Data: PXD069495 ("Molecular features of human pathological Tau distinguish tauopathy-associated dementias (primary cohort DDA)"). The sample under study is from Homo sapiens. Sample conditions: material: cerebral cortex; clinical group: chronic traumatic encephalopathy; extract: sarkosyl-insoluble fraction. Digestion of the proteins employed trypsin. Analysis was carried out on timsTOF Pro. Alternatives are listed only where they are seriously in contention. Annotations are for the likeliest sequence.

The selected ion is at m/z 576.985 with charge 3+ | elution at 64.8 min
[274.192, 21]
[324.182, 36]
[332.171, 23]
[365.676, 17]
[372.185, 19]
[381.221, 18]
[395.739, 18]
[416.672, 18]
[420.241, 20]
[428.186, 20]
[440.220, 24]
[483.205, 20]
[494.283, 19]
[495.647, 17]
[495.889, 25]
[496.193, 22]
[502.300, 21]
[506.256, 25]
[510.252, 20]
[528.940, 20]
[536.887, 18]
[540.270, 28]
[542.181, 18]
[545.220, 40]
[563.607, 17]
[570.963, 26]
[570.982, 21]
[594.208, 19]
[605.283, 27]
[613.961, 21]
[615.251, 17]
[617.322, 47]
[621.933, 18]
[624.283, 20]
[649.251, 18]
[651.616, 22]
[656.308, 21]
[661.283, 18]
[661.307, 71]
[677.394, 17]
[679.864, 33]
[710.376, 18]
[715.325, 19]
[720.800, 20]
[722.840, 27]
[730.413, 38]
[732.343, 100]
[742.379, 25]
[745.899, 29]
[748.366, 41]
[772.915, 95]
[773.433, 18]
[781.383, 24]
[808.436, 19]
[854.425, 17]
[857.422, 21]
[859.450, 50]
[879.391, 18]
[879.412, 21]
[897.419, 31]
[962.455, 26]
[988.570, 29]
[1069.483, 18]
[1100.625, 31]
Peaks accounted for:
- y2, 274.19
- y8^2, 494.28
- y4, 502.30
- precursor-H2O^3, 570.98
- y5, 617.32
- y11^2, 679.86
- y6, 730.41
- y13^2, 772.92
- y14^2, 808.44
- y7, 859.45
- y9, 1100.63
Candidates, best first:
1. LASVEELKEIDVEVR [high]
Modified residues: none | Formula: C75H129N19O27 | Theoretical neutral mass: 1727.9305 Da | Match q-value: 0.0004 | Cleavage: one end was not made by the enzyme | Order taken from the database: S3-V4, V12-E13, V14-R15